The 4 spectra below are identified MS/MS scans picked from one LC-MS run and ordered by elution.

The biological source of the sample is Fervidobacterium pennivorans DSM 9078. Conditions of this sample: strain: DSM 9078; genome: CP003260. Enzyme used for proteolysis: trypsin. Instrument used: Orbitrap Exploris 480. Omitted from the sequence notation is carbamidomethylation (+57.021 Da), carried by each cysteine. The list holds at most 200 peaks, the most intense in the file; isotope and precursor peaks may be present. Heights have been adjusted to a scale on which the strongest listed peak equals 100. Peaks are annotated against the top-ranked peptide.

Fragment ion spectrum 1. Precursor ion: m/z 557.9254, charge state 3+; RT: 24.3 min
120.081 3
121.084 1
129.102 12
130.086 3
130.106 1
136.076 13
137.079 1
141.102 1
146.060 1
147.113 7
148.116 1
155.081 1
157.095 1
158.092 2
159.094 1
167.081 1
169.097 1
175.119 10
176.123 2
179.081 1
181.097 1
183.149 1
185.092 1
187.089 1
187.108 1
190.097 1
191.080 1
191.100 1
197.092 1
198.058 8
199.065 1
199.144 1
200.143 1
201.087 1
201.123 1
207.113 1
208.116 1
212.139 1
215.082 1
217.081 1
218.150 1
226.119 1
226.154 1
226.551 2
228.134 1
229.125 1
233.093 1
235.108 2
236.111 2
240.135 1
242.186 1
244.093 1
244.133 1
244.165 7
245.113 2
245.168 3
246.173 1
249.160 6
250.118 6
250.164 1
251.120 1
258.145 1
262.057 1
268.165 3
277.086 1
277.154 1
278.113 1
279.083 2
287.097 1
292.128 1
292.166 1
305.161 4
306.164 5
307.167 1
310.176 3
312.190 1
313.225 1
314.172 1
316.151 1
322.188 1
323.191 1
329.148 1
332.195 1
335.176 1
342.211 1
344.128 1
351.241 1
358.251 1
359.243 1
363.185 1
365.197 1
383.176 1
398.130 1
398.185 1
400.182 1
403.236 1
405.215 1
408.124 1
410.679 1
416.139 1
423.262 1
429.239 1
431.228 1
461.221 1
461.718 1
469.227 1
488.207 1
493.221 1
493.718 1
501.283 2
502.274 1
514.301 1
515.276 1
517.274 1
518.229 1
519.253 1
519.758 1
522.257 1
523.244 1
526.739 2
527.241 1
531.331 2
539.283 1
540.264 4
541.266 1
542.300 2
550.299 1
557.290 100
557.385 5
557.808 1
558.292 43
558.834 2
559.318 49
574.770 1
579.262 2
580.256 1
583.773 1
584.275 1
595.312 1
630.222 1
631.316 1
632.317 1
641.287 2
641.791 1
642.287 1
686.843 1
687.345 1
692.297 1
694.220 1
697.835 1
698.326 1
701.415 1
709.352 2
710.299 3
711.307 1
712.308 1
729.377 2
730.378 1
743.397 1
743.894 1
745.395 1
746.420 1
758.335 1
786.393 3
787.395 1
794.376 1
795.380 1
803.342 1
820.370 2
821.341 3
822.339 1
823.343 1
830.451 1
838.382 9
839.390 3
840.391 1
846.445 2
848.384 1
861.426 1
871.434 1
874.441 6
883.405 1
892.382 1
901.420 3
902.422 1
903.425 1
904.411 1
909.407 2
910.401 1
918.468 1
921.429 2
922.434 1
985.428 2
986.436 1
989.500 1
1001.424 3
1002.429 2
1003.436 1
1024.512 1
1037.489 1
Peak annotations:
147.113,y1 +K
218.150,y2 +A
332.195,y3 +N
403.236,y4 +A
517.274,y5 +N
631.316,y6 +N
794.376,y7 +Y
909.407,y8 +D
1037.489,y9 +K
519.253,y9++
583.773,y10++ +E
641.287,y11++ +D
697.835,y12++ +I
278.113,b2 +NY
129.102,y1-H2O
130.086,y1-NH3
201.123,y2-NH3
892.382,y8-NH3
574.770,y10-H2O++
488.207,b4-H2O
250.118,a2
136.076,imm Y
130.106,y1-H2O 13C
137.079,imm Y 13C
148.116,y1 13C
251.120,a2 13C
519.758,y9++ 13C
584.275,y10++ 13C
641.791,y11++ 13C
642.287,y11++ 13C2
795.380,y7 13C
Top candidate: NYIDEKDYNNANAK (99%)
Modified residues: none
Formula: C71H106N20O27
Mass error: +0.4 ppm
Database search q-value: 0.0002
Protein match: Flagellar secretion chaperone FliS (Ferpe_1033, U3GJS3)
Location: 33-46
Taxon: Fervidobacterium pennivorans
Residues whose order the peaks leave open: N1-Y2
Probable co-eluting peptide: MM[+15.9949]ENGDIYK [z=2] - b2 279.083, y2 310.176, b3 408.124, y3 423.262, y5 595.312, b6 694.220, y6 709.352, y8 985.428

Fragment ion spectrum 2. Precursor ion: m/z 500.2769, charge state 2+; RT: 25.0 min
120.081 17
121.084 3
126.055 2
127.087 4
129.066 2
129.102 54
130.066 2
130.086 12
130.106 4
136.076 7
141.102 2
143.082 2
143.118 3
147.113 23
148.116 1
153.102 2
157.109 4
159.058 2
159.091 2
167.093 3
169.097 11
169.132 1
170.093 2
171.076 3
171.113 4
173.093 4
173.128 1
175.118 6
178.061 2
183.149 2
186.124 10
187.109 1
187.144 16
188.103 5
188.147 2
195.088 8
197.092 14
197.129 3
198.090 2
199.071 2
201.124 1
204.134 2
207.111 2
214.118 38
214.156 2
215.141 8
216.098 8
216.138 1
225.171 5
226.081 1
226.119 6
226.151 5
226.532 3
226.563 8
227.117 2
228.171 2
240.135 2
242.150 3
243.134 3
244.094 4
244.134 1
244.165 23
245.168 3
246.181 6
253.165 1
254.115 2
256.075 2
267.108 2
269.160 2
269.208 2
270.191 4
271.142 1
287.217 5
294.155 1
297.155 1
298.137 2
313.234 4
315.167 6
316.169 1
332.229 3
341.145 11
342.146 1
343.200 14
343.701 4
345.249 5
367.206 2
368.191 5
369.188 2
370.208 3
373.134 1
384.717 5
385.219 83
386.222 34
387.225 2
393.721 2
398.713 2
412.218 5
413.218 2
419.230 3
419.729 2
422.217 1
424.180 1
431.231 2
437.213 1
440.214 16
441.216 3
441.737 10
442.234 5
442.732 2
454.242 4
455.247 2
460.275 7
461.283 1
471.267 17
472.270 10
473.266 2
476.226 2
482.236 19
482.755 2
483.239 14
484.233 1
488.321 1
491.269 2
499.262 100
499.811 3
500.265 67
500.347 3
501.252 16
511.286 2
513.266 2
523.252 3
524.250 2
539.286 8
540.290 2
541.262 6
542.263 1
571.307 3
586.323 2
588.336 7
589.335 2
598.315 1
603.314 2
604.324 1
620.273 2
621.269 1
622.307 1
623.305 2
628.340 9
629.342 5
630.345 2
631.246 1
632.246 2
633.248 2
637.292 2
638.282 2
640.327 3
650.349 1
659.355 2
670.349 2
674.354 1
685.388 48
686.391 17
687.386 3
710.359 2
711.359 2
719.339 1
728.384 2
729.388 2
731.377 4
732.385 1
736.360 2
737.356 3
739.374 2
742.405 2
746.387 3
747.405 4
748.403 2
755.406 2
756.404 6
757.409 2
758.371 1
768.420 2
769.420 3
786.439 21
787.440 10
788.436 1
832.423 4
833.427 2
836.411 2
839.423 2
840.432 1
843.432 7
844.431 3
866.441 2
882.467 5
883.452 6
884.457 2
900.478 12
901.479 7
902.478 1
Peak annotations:
147.113,y1 +K
246.181,y2 +V
345.249,y3 +V
460.275,y4 +D
588.336,y5 +Q
685.388,y6 +P
343.200,y6++
786.439,y7 +T
393.721,y7++
900.478,y8 +N
214.118,b2 +VN
315.167,b3 +T
412.218,b4 +P
129.102,y1-H2O
130.086,y1-NH3
228.171,y2-H2O
571.307,y5-NH3
768.420,y7-H2O
384.717,y7-H2O++
882.467,y8-H2O
883.452,y8-NH3
441.737,y8-H2O++
197.092,b2-NH3
297.155,b3-H2O
298.137,b3-NH3
523.252,b5-NH3
637.292,b6-H2O
638.282,b6-NH3
736.360,b7-H2O
836.411,b8-NH3
186.124,a2
491.269,precursor-H2O++
341.145,internal-PQD
440.214,internal-PQDV
539.286,internal-PQDVV
130.106,y1-H2O 13C
148.116,y1 13C
316.169,b3 13C
342.146,internal-PQD 13C
343.701,y6++ 13C
413.218,b4 13C
441.216,internal-PQDV 13C
442.234,y8-H2O++ 13C
442.732,y8-H2O++ 13C2
540.290,internal-PQDVV 13C
589.335,y5 13C
686.391,y6 13C
787.440,y7 13C
788.436,y7 13C2
884.457,y8-NH3 13C
901.479,y8 13C
902.478,y8 13C2
Top candidate: VNTPQDVVK (99%)
Modified residues: none
Formula: C43H74N12O15
Mass error: -0.4 ppm
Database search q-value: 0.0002
Protein match: 2-oxoacid:ferredoxin oxidoreductase, beta subunit (Ferpe_0350, H9UAE8)
Location: 180-188
Taxon: Fervidobacterium pennivorans
Residues whose order the peaks leave open: none

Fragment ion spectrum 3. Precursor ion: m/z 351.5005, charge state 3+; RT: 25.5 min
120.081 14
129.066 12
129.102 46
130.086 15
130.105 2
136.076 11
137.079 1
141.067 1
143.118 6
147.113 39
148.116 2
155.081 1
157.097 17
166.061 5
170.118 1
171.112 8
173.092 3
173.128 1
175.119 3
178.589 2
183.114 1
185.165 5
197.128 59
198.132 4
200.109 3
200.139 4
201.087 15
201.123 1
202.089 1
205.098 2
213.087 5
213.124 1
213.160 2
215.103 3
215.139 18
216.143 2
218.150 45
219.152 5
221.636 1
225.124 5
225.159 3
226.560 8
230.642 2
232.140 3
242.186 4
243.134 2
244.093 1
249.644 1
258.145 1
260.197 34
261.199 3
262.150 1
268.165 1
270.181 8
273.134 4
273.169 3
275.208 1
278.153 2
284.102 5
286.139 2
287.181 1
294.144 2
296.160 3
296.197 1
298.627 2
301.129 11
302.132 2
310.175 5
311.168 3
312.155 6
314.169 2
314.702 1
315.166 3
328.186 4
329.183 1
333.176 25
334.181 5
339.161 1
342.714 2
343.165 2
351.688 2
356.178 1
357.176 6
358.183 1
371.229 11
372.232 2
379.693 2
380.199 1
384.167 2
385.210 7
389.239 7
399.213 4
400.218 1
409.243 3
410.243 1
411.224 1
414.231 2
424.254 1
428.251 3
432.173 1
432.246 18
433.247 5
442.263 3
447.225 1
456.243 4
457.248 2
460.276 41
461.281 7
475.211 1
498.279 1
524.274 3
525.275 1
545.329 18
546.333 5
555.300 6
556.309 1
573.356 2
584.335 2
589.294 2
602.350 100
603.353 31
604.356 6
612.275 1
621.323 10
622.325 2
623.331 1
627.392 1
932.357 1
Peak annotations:
147.113,y1 +K
310.175,y2 +Y
409.243,y3 +V
524.274,y4 +D
621.323,y5 +P
311.168,y5++
379.693,y6++ +H
432.173,b3 +MYH
129.102,y1-H2O
130.086,y1-NH3
136.076,imm Y
130.105,y1-H2O 13C
137.079,imm Y 13C
148.116,y1 13C
380.199,y6++ 13C
410.243,y3 13C
525.275,y4 13C
622.325,y5 13C
623.331,y5 13C2
Top candidate: MYHPDVYK (90%)
Modified residues: none
Formula: C49H69N11O13S
Mass error: -0.0 ppm
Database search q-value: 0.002
Protein match: Glycosyltransferase (Ferpe_1848, H9UEF5)
Location: 258-265
Taxon: Fervidobacterium pennivorans
Residues whose order the peaks leave open: M1-Y2
Probable co-eluting peptide: VGLVDAK [z=2] - b2 157.097, y2 218.150, b3 270.181, y3 333.176, y4 432.246, y5 545.329, y6 602.350

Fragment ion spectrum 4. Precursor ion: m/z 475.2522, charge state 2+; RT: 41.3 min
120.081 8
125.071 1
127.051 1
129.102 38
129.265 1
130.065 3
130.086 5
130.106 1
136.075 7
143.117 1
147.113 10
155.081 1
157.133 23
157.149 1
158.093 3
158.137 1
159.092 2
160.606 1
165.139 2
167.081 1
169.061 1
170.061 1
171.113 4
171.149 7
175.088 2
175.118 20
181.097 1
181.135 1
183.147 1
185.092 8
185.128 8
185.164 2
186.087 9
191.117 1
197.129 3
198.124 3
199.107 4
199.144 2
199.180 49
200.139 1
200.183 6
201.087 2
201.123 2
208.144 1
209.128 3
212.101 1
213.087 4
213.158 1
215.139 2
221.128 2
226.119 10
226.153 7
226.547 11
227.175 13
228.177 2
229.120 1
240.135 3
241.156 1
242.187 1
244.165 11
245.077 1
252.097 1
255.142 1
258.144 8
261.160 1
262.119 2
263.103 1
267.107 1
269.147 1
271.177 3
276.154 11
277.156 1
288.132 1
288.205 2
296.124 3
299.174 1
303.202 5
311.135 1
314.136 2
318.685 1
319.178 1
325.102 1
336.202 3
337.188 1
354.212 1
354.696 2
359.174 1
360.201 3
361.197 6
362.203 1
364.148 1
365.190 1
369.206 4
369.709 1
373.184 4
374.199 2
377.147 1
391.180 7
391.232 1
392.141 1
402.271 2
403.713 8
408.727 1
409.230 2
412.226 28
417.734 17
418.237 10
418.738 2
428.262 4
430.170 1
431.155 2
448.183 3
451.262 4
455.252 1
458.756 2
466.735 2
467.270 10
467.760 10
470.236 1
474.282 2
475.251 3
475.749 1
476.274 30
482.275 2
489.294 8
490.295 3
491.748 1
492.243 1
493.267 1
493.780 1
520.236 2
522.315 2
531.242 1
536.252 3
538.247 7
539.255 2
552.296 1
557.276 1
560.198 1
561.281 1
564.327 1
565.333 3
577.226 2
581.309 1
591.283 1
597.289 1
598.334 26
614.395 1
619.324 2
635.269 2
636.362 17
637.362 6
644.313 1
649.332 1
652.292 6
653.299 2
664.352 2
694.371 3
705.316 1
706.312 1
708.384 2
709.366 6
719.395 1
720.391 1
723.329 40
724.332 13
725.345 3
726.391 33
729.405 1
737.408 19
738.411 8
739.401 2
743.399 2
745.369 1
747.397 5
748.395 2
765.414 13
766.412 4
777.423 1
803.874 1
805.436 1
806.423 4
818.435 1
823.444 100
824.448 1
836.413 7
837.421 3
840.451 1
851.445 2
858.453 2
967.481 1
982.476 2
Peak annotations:
147.113,y1 +K
276.154,y2 +E
391.180,y3 +D
538.247,y4 +F
652.292,y5 +N
723.329,y6 +A
836.413,y7 +I
227.175,b2 +LI
129.102,y1-H2O
130.086,y1-NH3
258.144,y2-H2O
520.236,y4-H2O
635.269,y5-NH3
705.316,y6-H2O
199.180,a2
466.735,precursor-NH3++
475.251,precursor++
377.147,internal-NFD
392.141,internal-FDE
448.183,internal-ANFD
120.081,imm F
200.183,a2 13C
228.177,b2 13C
277.156,y2 13C
475.749,precursor++ 13C
539.255,y4 13C
653.299,y5 13C
724.332,y6 13C
837.421,y7 13C
Top candidate: LIANFDEK (99%)
Modified residues: none
Formula: C43H68N10O14
Mass error: -1.9 ppm
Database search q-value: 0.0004
Protein match: EDD domain protein, DegV family (Ferpe_0892, H9UBW1)
Location: 244-251
Taxon: Fervidobacterium pennivorans
Residues whose order the peaks leave open: none
Probable co-eluting peptide: DPTFKWR [z=2] - y1 175.118, b2 213.087, b3 314.136, y2 361.197, y3 489.294, y4 636.362, y5 737.408